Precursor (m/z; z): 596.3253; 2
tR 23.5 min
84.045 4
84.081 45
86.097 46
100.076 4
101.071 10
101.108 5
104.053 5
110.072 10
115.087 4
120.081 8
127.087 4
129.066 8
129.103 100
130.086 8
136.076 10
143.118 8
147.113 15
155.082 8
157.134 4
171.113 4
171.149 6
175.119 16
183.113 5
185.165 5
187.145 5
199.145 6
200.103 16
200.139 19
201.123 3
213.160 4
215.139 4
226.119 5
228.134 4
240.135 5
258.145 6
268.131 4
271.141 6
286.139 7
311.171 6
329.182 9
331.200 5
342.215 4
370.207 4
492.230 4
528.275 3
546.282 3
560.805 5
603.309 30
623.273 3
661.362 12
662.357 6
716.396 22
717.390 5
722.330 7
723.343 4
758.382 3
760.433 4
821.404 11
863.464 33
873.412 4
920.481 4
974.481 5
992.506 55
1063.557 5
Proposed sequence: AKEFIGEIER
Estimated probability: 0.99
Lower-ranked matches: none
Calculated monoisotopic mass: 1190.6295 Da
Mass error: +5.5 ppm
Explained intensity: 45%
Organism: Anaerostipes caccae
Order taken from the database: G6-E9
Peak annotations: y1 +R (175.119) | y5 (603.309) | y6 +I (716.396) | y7 +F (863.464) | y8 +E (992.506) | y9 2+ +K (560.805) | b2 +AK (200.139) | b3 +E (329.182) | y4-H2O (528.275) | b2-NH3 (183.113) | b3-H2O (311.171) | immonium E-H2O (84.045) | immonium K-NH3 (84.081) | immonium L/I (86.097) | immonium K (101.108) | immonium F (120.081)

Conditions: Species in the dataset: Anaerostipes caccae and Pseudoramibacter alactolyticus. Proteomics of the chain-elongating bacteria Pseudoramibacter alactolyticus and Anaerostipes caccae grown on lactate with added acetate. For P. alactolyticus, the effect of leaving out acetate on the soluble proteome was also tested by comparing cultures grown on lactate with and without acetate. The sample: material: cells; time: mid-exponential phase. Cleavage enzyme: trypsin. Spectra were acquired by HCD fragmentation; the instrument was Q Exactive.